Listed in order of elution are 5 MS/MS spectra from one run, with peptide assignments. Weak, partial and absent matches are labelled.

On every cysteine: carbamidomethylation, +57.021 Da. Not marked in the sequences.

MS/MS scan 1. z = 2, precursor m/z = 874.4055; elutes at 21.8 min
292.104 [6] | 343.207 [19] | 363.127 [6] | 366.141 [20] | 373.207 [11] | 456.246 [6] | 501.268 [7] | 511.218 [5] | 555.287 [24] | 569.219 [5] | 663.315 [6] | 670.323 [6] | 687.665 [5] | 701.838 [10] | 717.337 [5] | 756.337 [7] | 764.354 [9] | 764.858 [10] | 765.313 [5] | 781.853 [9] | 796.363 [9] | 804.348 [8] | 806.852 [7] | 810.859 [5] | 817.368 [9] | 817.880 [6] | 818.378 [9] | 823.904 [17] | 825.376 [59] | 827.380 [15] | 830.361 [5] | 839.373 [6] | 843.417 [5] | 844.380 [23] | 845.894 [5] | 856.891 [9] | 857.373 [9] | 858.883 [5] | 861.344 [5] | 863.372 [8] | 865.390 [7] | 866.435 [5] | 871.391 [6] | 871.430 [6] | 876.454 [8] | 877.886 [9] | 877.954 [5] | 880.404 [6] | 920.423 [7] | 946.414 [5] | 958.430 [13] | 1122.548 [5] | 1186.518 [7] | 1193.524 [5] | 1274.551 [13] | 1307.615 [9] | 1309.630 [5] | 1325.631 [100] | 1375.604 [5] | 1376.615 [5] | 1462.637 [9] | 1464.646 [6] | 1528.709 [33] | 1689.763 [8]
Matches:
* SVVSTSTQNSSDPDPAR - 99%
Modifications: none
Calculated monoisotopic mass: 1746.8020 Da
Mass error: -3.2 ppm
Backbone bonds with an ion: 6 of 16
Residues the ladder does not order: S1-V3, S6-N9, S10-D12, P13-D14, P15-R17
Peak labels:
y3	343.207
y5	555.287
y8	844.380
y12	1274.551
y13	1375.604
y14	1462.637
b4	373.207
b12	1193.524
b5-H2O	456.246
y13+i	1376.615

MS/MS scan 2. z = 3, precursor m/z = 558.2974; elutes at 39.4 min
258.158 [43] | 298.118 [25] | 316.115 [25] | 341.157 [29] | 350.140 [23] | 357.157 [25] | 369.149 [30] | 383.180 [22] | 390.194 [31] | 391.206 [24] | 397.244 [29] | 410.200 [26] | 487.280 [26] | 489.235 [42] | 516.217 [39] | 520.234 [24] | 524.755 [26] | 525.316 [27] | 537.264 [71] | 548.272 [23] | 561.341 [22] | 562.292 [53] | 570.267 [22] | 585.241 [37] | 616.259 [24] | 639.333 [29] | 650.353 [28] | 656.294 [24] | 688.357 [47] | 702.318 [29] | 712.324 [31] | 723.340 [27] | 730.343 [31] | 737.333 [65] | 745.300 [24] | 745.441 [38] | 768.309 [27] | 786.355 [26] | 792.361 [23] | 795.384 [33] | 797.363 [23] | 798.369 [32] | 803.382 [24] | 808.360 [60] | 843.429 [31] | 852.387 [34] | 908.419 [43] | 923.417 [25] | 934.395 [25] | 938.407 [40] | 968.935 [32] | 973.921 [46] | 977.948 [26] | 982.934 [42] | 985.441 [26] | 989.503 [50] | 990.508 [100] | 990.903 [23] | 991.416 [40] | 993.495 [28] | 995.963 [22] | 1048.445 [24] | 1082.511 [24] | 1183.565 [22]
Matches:
* TPVVMGDEVDKEILK - 90%
Modifications: none
Calculated monoisotopic mass: 1671.8753 Da
Mass error: -3.0 ppm
Backbone bonds with an ion: 4 of 14
Residues the ladder does not order: T1-V3, M5-D7, E8-V9, D10-K15
Peak labels:
y6	745.441
y8(2+)	487.280
y12(2+)	688.357
b4	397.244

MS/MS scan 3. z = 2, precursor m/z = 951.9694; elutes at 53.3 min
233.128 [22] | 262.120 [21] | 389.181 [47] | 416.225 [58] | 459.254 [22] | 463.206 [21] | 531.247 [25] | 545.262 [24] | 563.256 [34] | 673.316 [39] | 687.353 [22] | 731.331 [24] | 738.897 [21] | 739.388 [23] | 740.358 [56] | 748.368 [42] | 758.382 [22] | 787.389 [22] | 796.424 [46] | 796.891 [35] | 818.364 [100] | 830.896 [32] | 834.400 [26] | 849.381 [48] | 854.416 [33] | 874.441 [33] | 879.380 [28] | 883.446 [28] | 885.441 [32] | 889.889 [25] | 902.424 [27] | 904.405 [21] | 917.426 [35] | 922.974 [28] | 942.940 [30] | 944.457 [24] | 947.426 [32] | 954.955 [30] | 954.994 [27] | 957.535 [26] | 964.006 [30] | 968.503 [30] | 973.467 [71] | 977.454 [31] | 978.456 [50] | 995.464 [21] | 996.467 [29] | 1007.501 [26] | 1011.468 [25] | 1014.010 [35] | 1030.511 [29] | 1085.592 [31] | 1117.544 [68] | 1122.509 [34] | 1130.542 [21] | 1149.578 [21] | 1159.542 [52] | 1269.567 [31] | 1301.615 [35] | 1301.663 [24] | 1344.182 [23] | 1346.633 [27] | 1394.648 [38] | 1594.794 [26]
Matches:
* SGGGLETALSLVSSDQEPR - 90%
Modifications: none
Calculated monoisotopic mass: 1901.9330 Da
Mass error: -4.6 ppm
Backbone bonds with an ion: 7 of 18
Residues the ladder does not order: S1-T7, S14-R19
Peak labels:
y6	731.331
y7	818.364
y8	917.426
y9	1030.511
y10	1117.544
y12	1301.663
b8	673.316
b12	1085.592
b11-H2O	968.503
Probably co-isolated: AVEWDAAWSQNLDPSGR, charge 2, m/z 951.44; its peaks: y4 416.225, y5 531.247, y7 758.382, y9 973.467, y10 1159.542, y12 1301.615

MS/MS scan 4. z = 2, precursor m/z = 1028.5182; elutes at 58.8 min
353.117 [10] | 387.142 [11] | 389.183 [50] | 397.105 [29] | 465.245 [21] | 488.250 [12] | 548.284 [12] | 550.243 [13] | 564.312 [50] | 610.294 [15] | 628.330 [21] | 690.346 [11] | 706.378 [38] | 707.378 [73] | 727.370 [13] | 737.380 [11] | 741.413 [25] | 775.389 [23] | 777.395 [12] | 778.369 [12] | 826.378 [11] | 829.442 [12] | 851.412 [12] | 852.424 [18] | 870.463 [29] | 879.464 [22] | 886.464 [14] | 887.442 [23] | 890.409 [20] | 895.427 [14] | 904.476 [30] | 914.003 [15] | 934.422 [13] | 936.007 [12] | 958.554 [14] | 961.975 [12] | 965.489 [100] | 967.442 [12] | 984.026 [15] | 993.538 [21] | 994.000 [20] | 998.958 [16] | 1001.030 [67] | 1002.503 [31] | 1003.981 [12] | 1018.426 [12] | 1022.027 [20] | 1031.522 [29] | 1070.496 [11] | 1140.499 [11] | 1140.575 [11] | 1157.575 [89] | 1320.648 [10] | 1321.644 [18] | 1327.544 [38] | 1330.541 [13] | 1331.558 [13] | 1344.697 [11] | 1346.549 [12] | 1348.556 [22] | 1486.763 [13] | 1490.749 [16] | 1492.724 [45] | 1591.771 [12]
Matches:
* DLHVVPVESIFGSDSLDAR - 60%
Peak labels:
y9	967.442
y14	1492.724
y15	1591.771
b4	465.245
b5	564.312

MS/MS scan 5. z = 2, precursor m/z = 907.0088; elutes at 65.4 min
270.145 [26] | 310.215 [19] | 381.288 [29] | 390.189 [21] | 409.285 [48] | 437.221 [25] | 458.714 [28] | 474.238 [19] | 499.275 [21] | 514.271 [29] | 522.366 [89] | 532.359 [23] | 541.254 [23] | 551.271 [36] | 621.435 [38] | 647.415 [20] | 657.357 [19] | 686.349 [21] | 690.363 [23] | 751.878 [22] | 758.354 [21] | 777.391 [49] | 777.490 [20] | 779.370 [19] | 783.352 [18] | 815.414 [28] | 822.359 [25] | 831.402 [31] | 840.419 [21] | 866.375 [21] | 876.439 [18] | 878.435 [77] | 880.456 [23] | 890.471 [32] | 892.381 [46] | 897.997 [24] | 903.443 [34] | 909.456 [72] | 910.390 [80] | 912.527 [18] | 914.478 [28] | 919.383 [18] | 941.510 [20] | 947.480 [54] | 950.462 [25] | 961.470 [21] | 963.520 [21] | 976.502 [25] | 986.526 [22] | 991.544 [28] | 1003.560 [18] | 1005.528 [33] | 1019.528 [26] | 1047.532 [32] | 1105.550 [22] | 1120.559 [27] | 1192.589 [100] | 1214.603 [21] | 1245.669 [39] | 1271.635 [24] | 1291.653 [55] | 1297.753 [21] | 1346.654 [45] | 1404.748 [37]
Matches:
* VPVLIVSSADMAQEILK - 90%
Modifications: none
Calculated monoisotopic mass: 1812.0067 Da
Mass error: -2.0 ppm
Backbone bonds with an ion: 5 of 16
Residues the ladder does not order: V1-L4, S8-A9, D10-K17
Peak labels:
y8	947.480
y8(2+)	474.238
y10	1105.550
y11	1192.589
y12	1291.653
y13	1404.748
b4	409.285
b5	522.366
b6	621.435
b8-H2O	777.490
a4	381.288
parent-H2O(2+)	897.997
int. PVL	310.215

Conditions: In terms of species, the sample is from Arabidopsis thaliana. Recorded for this sample: extract: IgG bead affinity purification, in-gel tryptic digest. The sample was digested using trypsin. What were the spectra measured on? maXis.